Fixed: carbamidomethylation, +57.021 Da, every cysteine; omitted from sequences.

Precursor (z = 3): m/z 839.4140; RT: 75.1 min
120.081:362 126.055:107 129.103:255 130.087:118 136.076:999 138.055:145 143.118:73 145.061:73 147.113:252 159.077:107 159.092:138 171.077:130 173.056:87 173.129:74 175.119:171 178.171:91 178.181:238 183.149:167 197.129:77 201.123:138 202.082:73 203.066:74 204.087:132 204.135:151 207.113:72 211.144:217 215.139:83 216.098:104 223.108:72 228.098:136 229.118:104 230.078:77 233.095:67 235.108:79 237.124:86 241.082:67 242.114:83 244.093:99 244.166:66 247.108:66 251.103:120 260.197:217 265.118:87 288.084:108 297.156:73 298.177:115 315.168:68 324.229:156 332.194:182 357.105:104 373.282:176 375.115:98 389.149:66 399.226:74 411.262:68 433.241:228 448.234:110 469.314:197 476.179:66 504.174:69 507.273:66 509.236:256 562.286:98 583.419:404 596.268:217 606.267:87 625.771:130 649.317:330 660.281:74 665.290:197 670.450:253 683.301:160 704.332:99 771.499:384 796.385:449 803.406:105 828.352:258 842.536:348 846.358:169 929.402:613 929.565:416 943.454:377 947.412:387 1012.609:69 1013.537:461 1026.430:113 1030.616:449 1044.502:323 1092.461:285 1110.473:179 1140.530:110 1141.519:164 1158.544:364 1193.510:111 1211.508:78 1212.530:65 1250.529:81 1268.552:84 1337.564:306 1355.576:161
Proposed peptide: [Acetyl]-TDIHSSYTYTGSMTSATSPIILK (prob. 99%)
PTMs: acetylation on the N-terminus; Calculated monoisotopic mass: 2515.2152 Da; Precursor mass error: +2.0 ppm; Cleavages seen: 18 of 22; Taxon: Mus musculus; Observed mass: 2515.220 Da
Marked peaks: Imm-Y = 136.076 | b8-H2O = 929.402 | y10 = 1030.616 | y9 = 929.565 | y5 = 583.419 | b8 = 947.412 | y7 = 771.499 | y8 = 842.536 | b12-H2O = 1337.564 | b9-H2O = 1092.461 | b7-H2O = 828.352 | b4 = 509.236 | y1-H2O = 129.103 | y6 = 670.450 | y1 = 147.113 | internal PI = 211.144 | b5 = 596.268 | y2 = 260.197 | b6-H2O = 665.290 | b9 = 1110.473 | y3 = 373.282 | b7 = 846.358 | internal PI-CO = 183.149 | b12 = 1355.576 | b6 = 683.301 | internal PII = 324.229 | internal DI-CO = 201.123 | b11-H2O^2 = 625.771 | internal SY = 251.103 | y1-NH3 = 130.087 | internal SPI = 298.177 | b10-H2O = 1193.510 | internal TG = 159.077 | internal DI = 229.118 | b10^2 = 606.267 | internal YT = 265.118 | internal YT-CO = 237.124 | b11 = 1268.552 | b11-H2O = 1250.529 | internal TSPI = 399.226 | internal GS = 145.061 | internal SY-CO = 223.108 | y10-H2O = 1012.609 | internal SPII = 411.262 | b2-H2O = 241.082 | internal MT = 233.095 | internal YT-H2O = 247.108

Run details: Conditions of this sample: organism: Mus musculus; material: brain; treatment: hexosaminidase. The digesting enzyme was trypsin. Run on Orbitrap Fusion Lumos, fragmented with HCD.